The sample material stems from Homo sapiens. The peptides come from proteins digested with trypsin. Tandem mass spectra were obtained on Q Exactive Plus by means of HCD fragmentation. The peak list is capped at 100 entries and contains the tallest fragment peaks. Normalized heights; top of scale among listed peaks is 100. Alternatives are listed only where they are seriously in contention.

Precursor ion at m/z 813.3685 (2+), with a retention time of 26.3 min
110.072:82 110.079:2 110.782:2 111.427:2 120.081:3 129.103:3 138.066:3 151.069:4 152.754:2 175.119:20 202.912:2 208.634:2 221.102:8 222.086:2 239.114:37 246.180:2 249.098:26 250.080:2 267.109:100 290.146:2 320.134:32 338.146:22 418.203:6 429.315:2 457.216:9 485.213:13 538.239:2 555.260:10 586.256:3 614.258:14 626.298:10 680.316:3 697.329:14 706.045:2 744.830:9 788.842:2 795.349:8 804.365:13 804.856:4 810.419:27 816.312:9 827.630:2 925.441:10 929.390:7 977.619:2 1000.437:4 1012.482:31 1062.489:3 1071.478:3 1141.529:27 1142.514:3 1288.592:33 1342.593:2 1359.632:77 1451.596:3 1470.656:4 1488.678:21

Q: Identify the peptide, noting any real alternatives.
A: HEAFESDLAAHQDR
ID confidence: near certain, 99%
Alternatives: -

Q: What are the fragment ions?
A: 267.109 = b2, 110.072 = imm. H, 1359.632 = y12, 239.114 = a2, 1288.592 = y11, 320.134 = b3-H2O, 1012.482 = y9, 810.419 = y7, 1141.529 = y10, 249.098 = b2-H2O, 338.146 = b3, 1488.678 = y13, 175.119 = y1, 697.329 = y6, 614.258 = b5, 804.365 = p-H2O++, 485.213 = b4, 626.298 = y5, 555.260 = y4, 925.441 = y8, 457.216 = a4, 816.312 = b7, 744.830 = y13++, 929.390 = b8, 418.203 = y3, 804.856 = p-NH3++, 1000.437 = b9, 1470.656 = y13-H2O, 680.316 = y12++, 1451.596 = b13, 120.081 = imm. F, 1071.478 = b10, 290.146 = y2, 1342.593 = y12-NH3, 538.239 = y4-NH3

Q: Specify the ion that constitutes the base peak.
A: Ion: b2. m/z: 267.109. Corresponds to the first 2 residues (HE), charge 1+.

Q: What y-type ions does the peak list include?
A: y1, y2, y3, y4, y5, y6, y7, y8, y9, y10, y11, y12 and y13.